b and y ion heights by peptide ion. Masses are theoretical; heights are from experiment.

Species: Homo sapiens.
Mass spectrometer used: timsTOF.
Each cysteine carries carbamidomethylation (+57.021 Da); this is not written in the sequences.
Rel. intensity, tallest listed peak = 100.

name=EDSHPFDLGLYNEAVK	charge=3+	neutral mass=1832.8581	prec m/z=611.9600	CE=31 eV
Masse 317.2183, Int. 14 y_3
Masse 362.1872, Int. 27 y_6²⁺
Masse 418.7292, Int. 13 y_7²⁺
Masse 446.2609, Int. 14 y_4
Masse 469.1678, Int. 7 b_4
Masse 499.7143, Int. 12 b_9²⁺
Masse 560.3038, Int. 44 y_5
Masse 561.2955, Int. 19 y_10²⁺
Masse 566.2205, Int. 17 b_5
Masse 637.7880, Int. 33 b_11²⁺
Masse 683.3561, Int. 28 y_12²⁺
Masse 694.8095, Int. 18 b_12²⁺
Masse 713.2889, Int. 13 b_6
Masse 723.3672, Int. 100 y_6
Masse 828.3159, Int. 31 b_7
Masse 836.4512, Int. 21 y_7
Masse 852.9150, Int. 17 y_15²⁺
Masse 893.4727, Int. 55 y_8
Masse 941.4000, Int. 24 b_8
Masse 998.4214, Int. 65 b_9
Masse 1006.5568, Int. 14 y_9
Masse 1111.5055, Int. 19 b_10
Masse 1121.5837, Int. 13 y_10
Masse 1365.7048, Int. 8 y_12

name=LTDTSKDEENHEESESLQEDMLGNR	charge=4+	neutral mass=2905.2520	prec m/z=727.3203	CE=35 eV
Masse 289.1619, Int. 51 y_2
Masse 346.1833, Int. 62 y_3
Masse 459.2674, Int. 51 y_4
Masse 518.2457, Int. 47 b_5
Masse 590.3079, Int. 77 y_5
Masse 646.3406, Int. 45 b_6
Masse 705.3348, Int. 64 y_6
Masse 761.3676, Int. 10 b_7
Masse 764.8235, Int. 85 b_13²⁺
Masse 808.3395, Int. 36 b_14²⁺
Masse 834.3774, Int. 48 y_7
Masse 872.8608, Int. 28 b_15²⁺
Masse 916.3768, Int. 100 b_16²⁺
Masse 972.9189, Int. 41 b_17²⁺
Masse 1036.9481, Int. 19 b_18²⁺
Masse 1101.4695, Int. 17 b_19²⁺
Masse 1133.4957, Int. 11 b_10
Masse 1158.9829, Int. 33 b_20²⁺
Masse 1162.5521, Int. 27 y_10